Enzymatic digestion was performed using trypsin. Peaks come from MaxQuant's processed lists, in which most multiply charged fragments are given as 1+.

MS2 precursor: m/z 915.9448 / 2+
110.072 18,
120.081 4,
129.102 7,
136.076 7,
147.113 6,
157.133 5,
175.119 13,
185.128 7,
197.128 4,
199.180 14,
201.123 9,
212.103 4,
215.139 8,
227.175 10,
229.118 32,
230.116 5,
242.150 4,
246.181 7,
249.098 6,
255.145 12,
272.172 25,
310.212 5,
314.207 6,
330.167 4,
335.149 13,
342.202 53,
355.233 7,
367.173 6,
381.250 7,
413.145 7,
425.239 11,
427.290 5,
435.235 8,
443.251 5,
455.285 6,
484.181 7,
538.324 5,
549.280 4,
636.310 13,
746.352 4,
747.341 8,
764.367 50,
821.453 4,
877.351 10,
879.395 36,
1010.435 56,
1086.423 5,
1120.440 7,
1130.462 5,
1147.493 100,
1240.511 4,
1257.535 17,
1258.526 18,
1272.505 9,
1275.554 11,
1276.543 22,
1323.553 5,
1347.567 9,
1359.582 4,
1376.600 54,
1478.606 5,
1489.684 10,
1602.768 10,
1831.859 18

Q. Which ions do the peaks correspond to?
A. 110.072: imm(H); 136.076: imm(Y); 175.119: y(1); 197.128: int LT-H2O; 199.180: int LL-CO; 201.123: a(2); 215.139: int LT; 227.175: int LL; 229.118: b(2); 255.145: y(2)-NH3; 272.172: y(2); 314.207: a(3); 342.202: b(3); 367.173: int TQH; 427.290: a(4); 435.235: y(3); 443.251: int DLLT; 455.285: b(4); 538.324: b(5)-H2O; 549.280: y(4); 636.310: y(5); 746.352: y(6)-H2O; 747.341: y(6)-NH3; 764.367: y(6); 821.453: b(7); 879.395: y(7); 1010.435: y(8); 1130.462: y(9)-NH3; 1147.493: y(9); 1257.535: y(10)-H2O; 1258.526: y(10)-NH3; 1275.554: y(10); 1359.582: y(11)-NH3; 1376.600: y(11); 1489.684: y(12); 1602.768: y(13)

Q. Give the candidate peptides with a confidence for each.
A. LDLLTQHMDQSNYPR (0.99)